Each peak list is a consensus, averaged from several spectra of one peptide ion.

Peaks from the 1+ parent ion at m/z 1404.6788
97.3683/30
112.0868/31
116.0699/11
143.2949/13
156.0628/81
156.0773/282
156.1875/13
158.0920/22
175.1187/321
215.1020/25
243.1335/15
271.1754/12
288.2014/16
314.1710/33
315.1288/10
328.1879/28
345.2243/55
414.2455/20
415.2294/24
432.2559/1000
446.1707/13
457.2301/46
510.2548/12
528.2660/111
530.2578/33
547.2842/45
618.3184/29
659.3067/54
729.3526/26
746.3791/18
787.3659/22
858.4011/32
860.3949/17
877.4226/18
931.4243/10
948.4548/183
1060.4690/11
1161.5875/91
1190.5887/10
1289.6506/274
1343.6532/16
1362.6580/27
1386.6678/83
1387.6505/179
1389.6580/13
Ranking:
  DVLEAMQADSGIR	very strong
Modifications: none | Molecular formula: C57H97N17O22S | Share of listed intensity explained: 80%
Explained peaks: 432.26 (y4), 175.12 (y1), 1289.65 (y12), 948.45 (y9), 1387.65 (prec-NH3), 528.27 (b5), 1386.67 (prec-H2O), 345.22 (y3), 659.31 (b6), 457.23 (b4), 547.28 (y5), 314.17 (int LEA), 858.40 (b8), 112.09 (R-NH3 immonium), 618.32 (y6), 328.19 (b3), 729.35 (y7-NH3), 215.10 (b2), 787.37 (b7), 414.25 (y4-H2O), 877.42 (y8), 746.38 (y7), 860.39 (y8-NH3), 288.20 (y2), 243.13 (int LE), 446.17 (int MQAD), 1060.47 (b10), 1190.59 (y11), 931.42 (y9-NH3), 315.13 (int QAD)

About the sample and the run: Origin (species): Escherichia coli. The fragmentation method was HCD.